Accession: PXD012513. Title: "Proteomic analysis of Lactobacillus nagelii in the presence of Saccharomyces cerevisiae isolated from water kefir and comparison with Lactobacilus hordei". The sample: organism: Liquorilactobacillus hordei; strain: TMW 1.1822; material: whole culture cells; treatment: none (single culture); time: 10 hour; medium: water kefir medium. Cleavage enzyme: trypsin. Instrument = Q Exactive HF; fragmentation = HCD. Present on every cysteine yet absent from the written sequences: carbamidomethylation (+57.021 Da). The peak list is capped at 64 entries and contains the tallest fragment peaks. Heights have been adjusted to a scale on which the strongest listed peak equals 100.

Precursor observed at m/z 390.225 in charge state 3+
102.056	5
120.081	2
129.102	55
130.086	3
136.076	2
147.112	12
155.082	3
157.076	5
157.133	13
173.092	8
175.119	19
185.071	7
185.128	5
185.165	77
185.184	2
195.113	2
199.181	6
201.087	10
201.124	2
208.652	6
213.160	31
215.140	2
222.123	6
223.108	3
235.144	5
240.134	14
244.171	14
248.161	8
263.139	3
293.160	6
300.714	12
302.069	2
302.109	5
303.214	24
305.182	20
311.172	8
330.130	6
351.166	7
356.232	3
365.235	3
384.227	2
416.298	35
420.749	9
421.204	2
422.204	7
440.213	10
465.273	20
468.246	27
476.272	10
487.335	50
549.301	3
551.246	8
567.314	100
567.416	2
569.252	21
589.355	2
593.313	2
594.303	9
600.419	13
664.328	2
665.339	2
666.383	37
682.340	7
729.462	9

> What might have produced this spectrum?
(pyro)-QKAEELAIKR, highly likely, 90%

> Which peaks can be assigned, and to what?
y4 at 487.335, y3 at 416.298, y2 at 303.214, b5 at 569.252, y8^2 at 465.273, y1 at 175.119, b2 at 240.134, y4^2 at 244.171, y5 at 600.419, y5^2 at 300.714, b4 at 440.213, y6 at 729.462, y7-18^2 at 420.749, b3 at 311.172, b5-18 at 551.246, b6 at 682.340, b4-18 at 422.204, int AEE at 330.130, b2-18 at 222.123, y3^2 at 208.652, b3-18 at 293.160, imm. E at 102.056, b2-17 at 223.108, y6^2 at 365.235, y6-18^2 at 356.232, parent-18^3 at 384.227, b6-18 at 664.328
Probable co-eluting peptide: IVVYGTK [z=2] - y1 at 147.112, b2 at 213.160, y2 at 248.161, y3 at 305.182, y4 at 468.246, y5 at 567.314, y6 at 666.383